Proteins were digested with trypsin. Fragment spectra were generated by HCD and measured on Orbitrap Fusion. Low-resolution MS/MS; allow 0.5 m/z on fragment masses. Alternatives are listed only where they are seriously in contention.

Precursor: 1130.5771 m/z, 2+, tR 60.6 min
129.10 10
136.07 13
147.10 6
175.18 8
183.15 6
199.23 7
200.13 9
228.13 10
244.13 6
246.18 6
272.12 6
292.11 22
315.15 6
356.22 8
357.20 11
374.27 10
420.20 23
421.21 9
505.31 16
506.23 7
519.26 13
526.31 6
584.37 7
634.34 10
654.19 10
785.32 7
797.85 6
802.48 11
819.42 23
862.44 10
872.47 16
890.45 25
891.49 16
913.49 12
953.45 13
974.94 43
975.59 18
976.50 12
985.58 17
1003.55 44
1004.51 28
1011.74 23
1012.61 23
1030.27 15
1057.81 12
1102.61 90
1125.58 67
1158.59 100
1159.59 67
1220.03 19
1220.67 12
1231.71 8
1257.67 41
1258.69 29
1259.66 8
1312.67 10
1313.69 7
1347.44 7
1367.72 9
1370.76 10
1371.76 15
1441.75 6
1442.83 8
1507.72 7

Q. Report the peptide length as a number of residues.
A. 19 amino acid residues.

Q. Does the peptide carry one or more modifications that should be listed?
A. None.

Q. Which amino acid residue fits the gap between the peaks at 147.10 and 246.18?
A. Between the peaks lies a gap of 99.08, matching valine (V), for which the residue mass is 99.07.

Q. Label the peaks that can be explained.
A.
147.10: y1 +K
246.18: y2 +V
374.27: y3 +Q
505.31: y4 +M
634.34: y5 +E
819.42: y7 +GQ
1158.59: y10 +PLE
1257.67: y11 +V
1370.76: y12 +I
1507.72: y13 +H
797.85: y14 2+ +S
292.11: b2 +YQ
420.20: b3 +Q
519.26: b4 +V
890.45: b7 +FSH
1003.55: b8 +I
1102.61: b9 +V
1312.67: b11 +PL
1441.75: b12 +E
129.10: y1-H2O
228.13: y2-H2O
356.22: y3-H2O
357.20: y3-NH3
802.48: y7-NH3
872.47: b7-H2O
985.58: b8-H2O
862.44: a7
975.59: a8
506.23: y4 M+1
891.49: b7 M+1
1004.51: b8 M+1
1159.59: y10 M+1
1258.69: y11 M+1
1313.69: b11 M+1

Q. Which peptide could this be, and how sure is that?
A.
1) YQQVFSHIVPLEGQEMQVK: very high, 99%

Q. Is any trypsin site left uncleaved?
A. No missed sites.

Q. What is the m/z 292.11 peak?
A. Ion b2 is the peak at m/z 292.11: the first 2 residues (YQ), charge 1+.

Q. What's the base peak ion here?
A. The ion observed at m/z 1158.59 is y10. It represents the last 10 residues (PLEGQEMQVK), charge 1+.

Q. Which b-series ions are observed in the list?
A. b2, b3, b4, b7, b8, b9, b11 and b12.